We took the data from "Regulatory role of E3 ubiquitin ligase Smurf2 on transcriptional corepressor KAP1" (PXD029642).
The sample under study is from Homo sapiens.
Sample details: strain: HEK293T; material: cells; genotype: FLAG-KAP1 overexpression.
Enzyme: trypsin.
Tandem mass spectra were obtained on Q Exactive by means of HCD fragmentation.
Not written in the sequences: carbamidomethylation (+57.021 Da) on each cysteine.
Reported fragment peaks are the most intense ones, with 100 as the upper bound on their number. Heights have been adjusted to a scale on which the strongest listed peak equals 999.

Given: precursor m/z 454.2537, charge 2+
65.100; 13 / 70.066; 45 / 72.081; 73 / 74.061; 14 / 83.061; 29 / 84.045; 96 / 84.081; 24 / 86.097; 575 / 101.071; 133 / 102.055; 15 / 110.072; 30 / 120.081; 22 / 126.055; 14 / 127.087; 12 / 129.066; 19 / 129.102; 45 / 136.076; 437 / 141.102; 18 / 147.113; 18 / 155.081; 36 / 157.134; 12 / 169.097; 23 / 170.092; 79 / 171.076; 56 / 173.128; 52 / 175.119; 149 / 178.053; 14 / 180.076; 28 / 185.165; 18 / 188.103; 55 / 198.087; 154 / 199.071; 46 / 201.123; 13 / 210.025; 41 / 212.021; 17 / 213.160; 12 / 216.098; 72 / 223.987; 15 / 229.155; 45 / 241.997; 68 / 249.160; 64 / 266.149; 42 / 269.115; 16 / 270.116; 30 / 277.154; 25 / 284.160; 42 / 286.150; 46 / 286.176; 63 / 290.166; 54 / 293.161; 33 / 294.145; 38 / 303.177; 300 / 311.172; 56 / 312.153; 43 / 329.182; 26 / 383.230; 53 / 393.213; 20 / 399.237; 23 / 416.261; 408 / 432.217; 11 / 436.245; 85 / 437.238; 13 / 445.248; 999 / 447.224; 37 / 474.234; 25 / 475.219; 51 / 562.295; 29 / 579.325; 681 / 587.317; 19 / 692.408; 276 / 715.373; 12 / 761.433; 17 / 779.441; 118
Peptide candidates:
#1 QSIYIQR | 99%
Modifications: none; Monoisotopic mass: 906.4923 Da; Error: +0.6 ppm; Observed mass: 906.493 Da; Residues the ladder does not order: none
Peak annotations: 84.045: immonium Q-NH3, 86.097: immonium L/I, 101.071: a1+, 136.076: immonium Y, 173.128: internal SI-CO, 175.119: y1+, 188.103: a2+, 198.087: b2-H2O+, 199.071: b2-NH3+, 201.123: internal SI, 216.098: b2+, 249.160: internal IY-CO, 277.154: internal IY, 286.150: y2-NH3+, 290.166: y4++, 303.177: y2+, 311.172: b3-H2O+, 312.153: b3-NH3+, 329.182: b3+, 399.237: y3-NH3+, 416.261: y3+, 445.248: prec-H2O++, 474.234: b4-H2O+, 475.219: b4-NH3+, 562.295: y4-NH3+, 579.325: y4+, 587.317: b5-H2O+, 692.408: y5+, 715.373: b6-H2O+, 761.433: y6-H2O+, 779.441: y6+